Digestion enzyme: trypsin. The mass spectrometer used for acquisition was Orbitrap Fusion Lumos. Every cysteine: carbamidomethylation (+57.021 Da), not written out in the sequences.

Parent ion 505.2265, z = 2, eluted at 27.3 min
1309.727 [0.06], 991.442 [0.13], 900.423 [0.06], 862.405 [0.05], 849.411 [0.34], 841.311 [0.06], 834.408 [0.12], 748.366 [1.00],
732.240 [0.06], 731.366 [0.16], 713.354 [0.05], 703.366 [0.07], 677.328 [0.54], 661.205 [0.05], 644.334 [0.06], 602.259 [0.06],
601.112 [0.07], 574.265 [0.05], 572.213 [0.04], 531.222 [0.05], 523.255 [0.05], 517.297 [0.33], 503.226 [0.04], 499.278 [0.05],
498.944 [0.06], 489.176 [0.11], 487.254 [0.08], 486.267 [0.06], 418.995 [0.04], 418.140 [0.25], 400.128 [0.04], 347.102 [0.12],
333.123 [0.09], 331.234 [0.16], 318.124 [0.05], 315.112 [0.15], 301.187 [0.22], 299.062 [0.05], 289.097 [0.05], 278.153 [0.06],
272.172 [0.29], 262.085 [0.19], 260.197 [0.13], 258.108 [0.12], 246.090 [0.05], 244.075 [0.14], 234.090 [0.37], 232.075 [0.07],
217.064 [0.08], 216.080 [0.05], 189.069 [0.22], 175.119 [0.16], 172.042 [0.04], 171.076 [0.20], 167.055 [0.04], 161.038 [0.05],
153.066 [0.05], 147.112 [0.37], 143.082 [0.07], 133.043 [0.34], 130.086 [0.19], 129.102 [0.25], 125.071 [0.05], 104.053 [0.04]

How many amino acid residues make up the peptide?
9 residues in total.

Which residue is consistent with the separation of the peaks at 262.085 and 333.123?
Measured gap 71.038 versus residue mass 71.037: a match to alanine (A).

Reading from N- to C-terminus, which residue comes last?
That is lysine (K).

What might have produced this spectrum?
CTACGEAIK
Confidence: near certain
Alternatives: none in contention

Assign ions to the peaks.
y1 +K = 147.112; y2 +I = 260.197; y3 +A = 331.234; y5 +GE = 517.297; y6 +C = 677.328; y7 +A = 748.366; y8 +T = 849.411; b2 +CT = 262.085; b3 +A = 333.123; y1-H2O = 129.102; y1-NH3 = 130.086; b2-H2O = 244.075; b3-H2O = 315.112; b6-H2O = 661.205; b7-H2O = 732.240; a1 = 133.043; a2 = 234.090; AC internal = 232.075; GEA internal = 258.108; ACG internal = 289.097; CGE internal = 347.102; ACGE internal = 418.140

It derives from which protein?
LIM zinc-binding domain-containing protein (g.16566, A0A1B6FL25, Cuerna arida), residues 75 to 83.

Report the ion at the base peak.
The ion y7 accounts for m/z 748.366: the last 7 residues (ACGEAIK), charge 1+.